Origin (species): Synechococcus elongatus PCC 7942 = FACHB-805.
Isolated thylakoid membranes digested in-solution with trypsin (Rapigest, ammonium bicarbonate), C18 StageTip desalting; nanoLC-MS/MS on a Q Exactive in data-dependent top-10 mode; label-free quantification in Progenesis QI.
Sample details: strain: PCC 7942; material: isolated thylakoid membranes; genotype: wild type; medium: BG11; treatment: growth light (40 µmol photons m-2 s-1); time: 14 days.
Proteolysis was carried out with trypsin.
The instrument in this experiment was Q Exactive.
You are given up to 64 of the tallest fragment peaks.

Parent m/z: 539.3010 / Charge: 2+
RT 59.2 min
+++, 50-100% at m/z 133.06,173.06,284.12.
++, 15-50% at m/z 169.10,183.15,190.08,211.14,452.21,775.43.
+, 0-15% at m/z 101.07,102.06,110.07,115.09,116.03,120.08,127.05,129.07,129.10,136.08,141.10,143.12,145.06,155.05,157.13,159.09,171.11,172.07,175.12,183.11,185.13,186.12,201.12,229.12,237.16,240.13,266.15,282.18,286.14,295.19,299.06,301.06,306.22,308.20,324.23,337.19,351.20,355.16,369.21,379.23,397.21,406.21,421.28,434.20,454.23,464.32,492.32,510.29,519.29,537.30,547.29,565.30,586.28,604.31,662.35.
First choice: IPIPAPADLGN, probability 99%
PTMs: none
Chemical formula: C49H80N12O15
Monoisotopic mass: 1076.5866 Da
Precursor mass error: +0.8 ppm
Matched intensity: 81%
Bond coverage: 7 of 10
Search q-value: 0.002
Specificity: one end was not made by the enzyme
Stretches of unproven order: I1-P2, P6-D8
Matched peaks: y1 at 133.06, y2 at 190.08, y6 at 586.28, b2 at 211.14, b3 at 324.23, b4 at 421.28, b5 at 492.32, b8 at 775.43, y1-NH3 at 116.03, y2-H2O at 172.07, y2-NH3 at 173.06, y3-NH3 at 286.14, b3-H2O at 306.22, a2 at 183.15, a5 at 464.32, int PA-CO at 141.10, int LG-CO at 143.12, int PA at 169.10, int LG at 171.11, int DL-CO at 201.12, int DL at 229.12, int APA at 240.13, int PAP at 266.15, int IPA at 282.18, int PAD at 284.12, int PIP at 308.20, int PAPA at 337.19, int APAD at 355.16, int PIPA at 379.23, int PADL at 397.21, int PAPAD at 452.21, int PADLG at 454.23, int PAPADL at 565.30